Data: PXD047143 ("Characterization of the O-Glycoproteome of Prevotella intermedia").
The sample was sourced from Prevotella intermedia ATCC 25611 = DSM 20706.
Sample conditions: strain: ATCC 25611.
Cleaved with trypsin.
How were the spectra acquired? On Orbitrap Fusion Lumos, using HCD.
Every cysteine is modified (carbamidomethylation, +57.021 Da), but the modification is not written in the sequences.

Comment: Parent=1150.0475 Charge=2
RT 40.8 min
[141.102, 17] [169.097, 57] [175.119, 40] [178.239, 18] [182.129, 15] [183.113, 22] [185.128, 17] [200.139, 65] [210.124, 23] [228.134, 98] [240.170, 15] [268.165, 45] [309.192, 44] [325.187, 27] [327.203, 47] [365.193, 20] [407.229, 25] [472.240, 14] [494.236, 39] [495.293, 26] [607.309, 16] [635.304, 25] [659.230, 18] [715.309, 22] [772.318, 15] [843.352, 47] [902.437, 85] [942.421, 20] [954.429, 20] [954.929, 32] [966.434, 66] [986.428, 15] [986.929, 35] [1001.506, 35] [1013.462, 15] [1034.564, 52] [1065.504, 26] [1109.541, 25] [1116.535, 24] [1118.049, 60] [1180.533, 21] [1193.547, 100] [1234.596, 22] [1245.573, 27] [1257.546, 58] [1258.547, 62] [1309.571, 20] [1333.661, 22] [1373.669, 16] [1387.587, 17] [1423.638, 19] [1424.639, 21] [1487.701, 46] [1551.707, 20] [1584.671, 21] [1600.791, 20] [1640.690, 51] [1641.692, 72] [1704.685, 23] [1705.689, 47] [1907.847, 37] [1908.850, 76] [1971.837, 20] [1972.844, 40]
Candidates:
* ALETGYINKEDVPM[Oxidation]LDEW[Trp->Kynurenin]R: 85%
Mass error: -1.5 ppm
Intensity explained: 29%
Cleavages seen: 11 of 18
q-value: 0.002
Source protein: Orotate phosphoribosyltransferase (pyrE, A0A0H5B1T6)
Precursor neutral mass: 2298.080 Da
Ion assignments: 175.12 y(1), 365.19 y(2), 494.24 y(3), 966.43 y(7), 1065.50 y(8), 1180.53 y(9), 1309.57 y(10), 1551.71 y(12), 185.13 b(2), 472.24 b(5), 635.30 b(6), 1234.60 b(11), 1333.66 b(12), 902.44 y(7)-CH4SO, 1001.51 y(8)-CH4SO, 1116.54 y(9)-CH4SO, 1245.57 y(10)-CH4SO, 1373.67 y(11)-CH4SO, 1600.79 y(13)-CH4SO, 607.31 a(6), 1118.05 precursor-CH4SO++